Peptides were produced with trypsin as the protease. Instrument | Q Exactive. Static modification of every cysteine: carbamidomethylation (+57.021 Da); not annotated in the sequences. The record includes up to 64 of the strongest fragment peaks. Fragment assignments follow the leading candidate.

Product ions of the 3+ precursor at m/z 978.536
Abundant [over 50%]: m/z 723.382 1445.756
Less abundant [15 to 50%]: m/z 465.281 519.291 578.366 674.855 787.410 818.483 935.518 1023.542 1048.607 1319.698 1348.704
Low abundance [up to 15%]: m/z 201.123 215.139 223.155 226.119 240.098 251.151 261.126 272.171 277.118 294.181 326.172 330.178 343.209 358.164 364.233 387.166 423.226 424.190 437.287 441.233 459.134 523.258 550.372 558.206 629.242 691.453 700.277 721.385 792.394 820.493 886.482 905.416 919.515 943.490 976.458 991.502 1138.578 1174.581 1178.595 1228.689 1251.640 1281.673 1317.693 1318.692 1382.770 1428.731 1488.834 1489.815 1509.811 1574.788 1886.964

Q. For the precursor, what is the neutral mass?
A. Neutral mass: 2932.586 Da; formula: (m/z − 1.00728) × 3.

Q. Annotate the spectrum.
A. {"y2 +PR": 272.171, "y6": 787.410, "y7 +V": 886.482, "y8 +H": 1023.542, "y9 +D": 1138.578, "y10 +I": 1251.640, "y11 +P": 1348.704, "y11^2": 674.855, "y12 +P": 1445.756, "y12^2": 723.382, "y13 +E": 1574.788, "y16^2 +PTL": 943.490, "b2 +TI": 215.139, "b4 +LH": 465.281, "b5 +I": 578.366, "b6 +L": 691.453, "b7 +E": 820.493, "b8 +D": 935.518, "b9 +L": 1048.607, "b13": 1488.834, "y12-17": 1428.731, "b11-18": 1228.689, "a4": 437.287, "a5": 550.372, "int(LH-28)": 223.155, "int(LH)": 251.151, "int(DLP)": 326.172, "int(LED)": 358.164, "int(ILH)": 364.233, "int(PPID)": 423.226, "int(PTLE)": 441.233}

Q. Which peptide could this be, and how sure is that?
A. TILHILEDLPTLEPPIDHVCELLPR - very strong